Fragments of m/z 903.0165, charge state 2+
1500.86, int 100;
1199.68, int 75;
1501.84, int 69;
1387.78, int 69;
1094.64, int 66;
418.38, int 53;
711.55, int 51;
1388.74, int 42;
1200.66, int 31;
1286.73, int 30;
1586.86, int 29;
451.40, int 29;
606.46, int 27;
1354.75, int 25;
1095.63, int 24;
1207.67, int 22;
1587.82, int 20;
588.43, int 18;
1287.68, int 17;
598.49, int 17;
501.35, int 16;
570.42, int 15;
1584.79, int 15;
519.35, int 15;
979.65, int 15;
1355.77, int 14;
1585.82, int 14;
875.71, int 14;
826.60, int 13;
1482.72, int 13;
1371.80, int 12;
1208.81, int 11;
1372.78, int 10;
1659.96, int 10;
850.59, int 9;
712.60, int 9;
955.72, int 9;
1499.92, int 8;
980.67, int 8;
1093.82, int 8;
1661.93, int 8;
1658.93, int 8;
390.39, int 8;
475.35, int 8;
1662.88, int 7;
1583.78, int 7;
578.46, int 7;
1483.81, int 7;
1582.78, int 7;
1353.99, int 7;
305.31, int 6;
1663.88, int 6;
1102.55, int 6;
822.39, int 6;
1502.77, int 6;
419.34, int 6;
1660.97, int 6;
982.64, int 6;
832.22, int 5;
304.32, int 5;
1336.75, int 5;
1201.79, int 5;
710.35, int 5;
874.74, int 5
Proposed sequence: [iTRAQ8plex]-LTSPFEDIFK[iTRAQ8plex]
Certainty: confident
Mods: an iTRAQ 8-plex tag on the N-terminus and an iTRAQ 8-plex tag on K10
Molecular formula: C71[13C]14H133N17[15N]2O23
Calculated mass: 1804.0232 Da
Precursor mass error: -2.6 ppm
Matched intensity: 62%
Observed mass: 1804.018 Da
Identified fragments: y1 at 451.40; y2 at 598.49; y3 at 711.55; y4 at 826.60; y5 at 955.72; y6 at 1102.55; y7 at 1199.68; y8 at 1286.73; y9 at 1387.78; b1 at 418.38; b2 at 519.35; b3 at 606.46; b5 at 850.59; b6 at 979.65; b7 at 1094.64; b8 at 1207.67; b9 at 1354.75; b2-H2O at 501.35; b3-H2O at 588.43; b9-H2O at 1336.75; a1 at 390.39; a3 at 578.46; b1+i at 419.34; y3+i at 712.60; b6+i at 980.67; b7+i at 1095.63; y7+i at 1200.66; b8+i at 1208.81; y8+i at 1287.68; b9+i at 1355.77; y9+i at 1388.74

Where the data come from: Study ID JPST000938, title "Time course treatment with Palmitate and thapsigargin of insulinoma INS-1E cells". Organism: Rattus rattus. The enzyme used for digestion was trypsin. The mass spectrometer used was LTQ Orbitrap Velos, with CID as the fragmentation method. Expect fragment mass errors of up to 0.5 m/z.